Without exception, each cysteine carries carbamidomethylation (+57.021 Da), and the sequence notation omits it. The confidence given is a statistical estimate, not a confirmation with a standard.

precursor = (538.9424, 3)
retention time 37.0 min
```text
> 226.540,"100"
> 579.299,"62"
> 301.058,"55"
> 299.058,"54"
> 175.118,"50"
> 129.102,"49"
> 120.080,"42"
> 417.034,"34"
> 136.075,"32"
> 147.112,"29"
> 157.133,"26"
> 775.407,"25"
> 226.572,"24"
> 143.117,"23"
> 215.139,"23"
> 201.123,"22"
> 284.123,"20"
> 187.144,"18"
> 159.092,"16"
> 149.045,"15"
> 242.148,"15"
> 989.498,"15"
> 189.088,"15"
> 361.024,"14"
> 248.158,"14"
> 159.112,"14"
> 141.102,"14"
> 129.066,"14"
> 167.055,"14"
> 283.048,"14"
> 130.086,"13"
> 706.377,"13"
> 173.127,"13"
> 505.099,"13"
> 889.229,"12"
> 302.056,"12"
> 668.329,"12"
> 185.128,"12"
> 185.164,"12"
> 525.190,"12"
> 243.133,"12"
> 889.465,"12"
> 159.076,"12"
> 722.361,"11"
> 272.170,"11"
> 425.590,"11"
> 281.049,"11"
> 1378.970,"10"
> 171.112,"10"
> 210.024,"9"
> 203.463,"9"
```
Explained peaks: 147.11 (y1 +K) | 248.16 (y2 +T) | 775.41 (y6) | 989.50 (y8 +DV) | 579.30 (y10^2 +PA) | 129.07 (b2 +AG) | 242.15 (b3 +I) | 129.10 (y1-H2O) | 130.09 (y1-NH3) | 136.08 (imm Y)
Candidate: AGITDPADVHYVQTK, 99%
Modified residues: none | Chemical formula: C71H111N19O24 | Precursor mass error: +0.3 ppm | Share of listed intensity explained: 24% | Bonds covered: 7 of 14 | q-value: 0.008 | Order not fixed by the main ion series: A1-G2, T4-D5, P6-A7, D8-V9, H10-Q13

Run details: Sample details: material: tomb wall material. The protease here was trypsin. Spectra were recorded on Orbitrap Exploris 480 using HCD fragmentation.